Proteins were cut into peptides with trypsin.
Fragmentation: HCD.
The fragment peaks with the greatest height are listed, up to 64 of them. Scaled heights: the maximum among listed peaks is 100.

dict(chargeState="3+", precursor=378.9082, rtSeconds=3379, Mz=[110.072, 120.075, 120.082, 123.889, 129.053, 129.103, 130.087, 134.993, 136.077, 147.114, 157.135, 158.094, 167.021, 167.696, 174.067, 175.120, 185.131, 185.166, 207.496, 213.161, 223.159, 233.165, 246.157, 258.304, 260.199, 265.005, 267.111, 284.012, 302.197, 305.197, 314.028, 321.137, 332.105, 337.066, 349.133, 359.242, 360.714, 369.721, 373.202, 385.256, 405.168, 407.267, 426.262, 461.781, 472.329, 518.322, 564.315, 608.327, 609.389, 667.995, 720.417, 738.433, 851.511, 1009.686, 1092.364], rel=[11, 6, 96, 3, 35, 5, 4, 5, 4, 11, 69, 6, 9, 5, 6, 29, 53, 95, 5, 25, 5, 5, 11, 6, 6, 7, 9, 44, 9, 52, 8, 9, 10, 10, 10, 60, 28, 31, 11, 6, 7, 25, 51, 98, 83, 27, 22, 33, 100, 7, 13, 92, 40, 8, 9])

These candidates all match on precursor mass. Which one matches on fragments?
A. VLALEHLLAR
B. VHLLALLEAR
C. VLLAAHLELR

It is A, VLALEHLLAR. Count the b and y ions that match: 13 for A, 3 for B and 6 for C.

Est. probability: 99%
Labelled peaks:
m/z 609.389: y5+
m/z 461.781: y8++
m/z 185.166: a2+
m/z 738.433: y6+
m/z 472.329: y4+
m/z 157.135: internal LA-CO
m/z 359.242: y3+
m/z 185.131: internal LA
m/z 305.197: y5++
m/z 426.262: y7++
m/z 851.511: y7+
m/z 369.721: y6++
m/z 175.120: y1+
m/z 360.714: y6-H2O++
m/z 518.322: y9++
m/z 213.161: b2+
m/z 720.417: y6-H2O+
m/z 110.072: imm(H)
m/z 246.157: y2+
m/z 267.111: internal EH
m/z 158.094: y1-NH3+